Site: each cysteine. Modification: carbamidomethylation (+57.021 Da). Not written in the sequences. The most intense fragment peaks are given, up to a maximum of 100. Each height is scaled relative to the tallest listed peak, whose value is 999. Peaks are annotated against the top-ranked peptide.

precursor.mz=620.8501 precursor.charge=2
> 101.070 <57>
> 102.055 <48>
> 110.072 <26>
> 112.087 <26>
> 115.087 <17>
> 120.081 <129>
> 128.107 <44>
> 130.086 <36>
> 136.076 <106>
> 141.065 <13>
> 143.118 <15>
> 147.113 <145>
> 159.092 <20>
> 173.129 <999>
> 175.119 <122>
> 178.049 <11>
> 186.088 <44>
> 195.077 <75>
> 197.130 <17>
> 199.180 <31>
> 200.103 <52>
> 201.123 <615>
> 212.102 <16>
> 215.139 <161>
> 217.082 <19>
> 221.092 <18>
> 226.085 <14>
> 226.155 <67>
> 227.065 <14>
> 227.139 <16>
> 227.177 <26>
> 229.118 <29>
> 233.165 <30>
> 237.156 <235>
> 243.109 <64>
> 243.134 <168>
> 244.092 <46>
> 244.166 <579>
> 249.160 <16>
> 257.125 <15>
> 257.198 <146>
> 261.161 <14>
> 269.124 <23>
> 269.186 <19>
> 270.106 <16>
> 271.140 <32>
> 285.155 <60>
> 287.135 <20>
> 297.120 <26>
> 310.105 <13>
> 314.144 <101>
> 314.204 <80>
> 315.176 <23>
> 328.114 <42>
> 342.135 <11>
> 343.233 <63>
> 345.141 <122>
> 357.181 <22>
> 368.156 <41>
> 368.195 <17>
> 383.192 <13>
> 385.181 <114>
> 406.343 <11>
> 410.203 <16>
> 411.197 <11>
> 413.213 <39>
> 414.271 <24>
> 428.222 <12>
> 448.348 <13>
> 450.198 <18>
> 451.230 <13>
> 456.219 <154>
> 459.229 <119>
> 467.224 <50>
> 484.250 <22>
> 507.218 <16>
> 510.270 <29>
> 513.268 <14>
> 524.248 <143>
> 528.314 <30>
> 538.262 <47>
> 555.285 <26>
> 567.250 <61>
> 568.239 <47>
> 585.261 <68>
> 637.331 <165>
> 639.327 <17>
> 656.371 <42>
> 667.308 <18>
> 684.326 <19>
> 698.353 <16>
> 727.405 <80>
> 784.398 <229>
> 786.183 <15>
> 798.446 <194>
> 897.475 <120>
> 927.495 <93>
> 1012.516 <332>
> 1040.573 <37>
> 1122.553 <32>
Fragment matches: 147.11: y1 +K, 244.17: y2 +P, 343.23: y3 +V, 414.27: y4 +A, 528.31: y5 +N, 656.37: y6 +Q, 727.41: y7 +A, 798.45: y8 +A, 927.50: y9 +E, 1040.57: y10 +L, 201.12: b2 +SL, 314.20: b3 +L, 130.09: y1-NH3, 226.16: y2-H2O, 227.14: y2-NH3, 173.13: a2, 271.14: internal AAQ, 285.16: internal NAV, 314.14: internal AQN, 385.18: internal AAQN, 413.21: internal QNAV, 101.07: imm. Q, 102.06: imm. E
Possible peptides:
1. SLLEAAQNAVPK	0.99
Elemental formula: C54H93N15O18
Calculated mass: 1239.6823 Da
Error: +2.7 ppm
Explained intensity: 47%
Cleavages seen: 10 of 11
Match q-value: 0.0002
Source protein: TldD/PmbA (TPE_1904, S6A0U9)
Position in protein: 11-22
Neutral mass: 1239.686 Da
Order not fixed by the main ion series: S1-L2
Likely co-fragmented peptide: TQDLFIGYER, 2+, precursor 621.31. Ions: 175.12: y1, 345.14: b3, 467.22: y3, 524.25: y4, 637.33: y5, 784.40: y6

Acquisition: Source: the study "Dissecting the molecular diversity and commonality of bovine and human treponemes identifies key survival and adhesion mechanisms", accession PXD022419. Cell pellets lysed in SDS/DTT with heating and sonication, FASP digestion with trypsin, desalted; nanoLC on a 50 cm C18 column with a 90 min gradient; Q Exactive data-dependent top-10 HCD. Conditions of this sample: organism: Treponema pedis; material: cell pellet. Peptides were generated by digestion with trypsin. MS/MS acquired on Q Exactive.